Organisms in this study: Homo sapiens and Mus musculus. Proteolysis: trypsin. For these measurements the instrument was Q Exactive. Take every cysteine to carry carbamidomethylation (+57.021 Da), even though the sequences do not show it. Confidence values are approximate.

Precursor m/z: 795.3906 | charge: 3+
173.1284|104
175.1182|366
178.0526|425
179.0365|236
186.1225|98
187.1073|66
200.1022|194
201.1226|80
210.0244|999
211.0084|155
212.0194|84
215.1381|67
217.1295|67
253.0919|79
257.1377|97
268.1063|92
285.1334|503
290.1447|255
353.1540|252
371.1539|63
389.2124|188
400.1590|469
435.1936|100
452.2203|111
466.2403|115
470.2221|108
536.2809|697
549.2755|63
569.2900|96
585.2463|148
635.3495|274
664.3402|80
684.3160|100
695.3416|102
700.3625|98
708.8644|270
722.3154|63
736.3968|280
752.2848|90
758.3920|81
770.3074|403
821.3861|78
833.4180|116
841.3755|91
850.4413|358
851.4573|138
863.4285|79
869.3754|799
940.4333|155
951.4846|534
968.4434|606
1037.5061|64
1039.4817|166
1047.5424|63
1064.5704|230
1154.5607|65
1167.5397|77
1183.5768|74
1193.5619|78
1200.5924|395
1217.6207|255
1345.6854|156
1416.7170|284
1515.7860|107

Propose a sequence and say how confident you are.
  FHDPDSAVVAQH(+15.99)LTNTVFVDR | 0.90

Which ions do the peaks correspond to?
internal TV-28 173.1284, y1 175.1182, internal AQ 200.1022, internal TV 201.1226, internal LT 215.1381, internal HD 253.0919, a2 257.1377, b2 285.1334, y2 290.1447, internal AQH(+15.99) 353.1540, internal PDSA 371.1539, y3 389.2124, b3 400.1590, b8^2 435.1936, internal VAQH(+15.99) 452.2203, internal AQH(+15.99)L 466.2403, internal PDSAV 470.2221, y4 536.2809, internal PDSAVV 569.2900, y5 635.3495, y11-18^2 664.3402, y12^2 708.8644, y6 736.3968, y13^2 758.3920, b7 770.3074, y7-17 833.4180, a8 841.3755, y7 850.4413, b8 869.3754, y8 951.4846, b9 968.4434, b10 1039.4817, y9-17 1047.5424, y9 1064.5704, b11 1167.5397, y10-17 1200.5924, y10 1217.6207, y11 1345.6854, y12 1416.7170, y13 1515.7860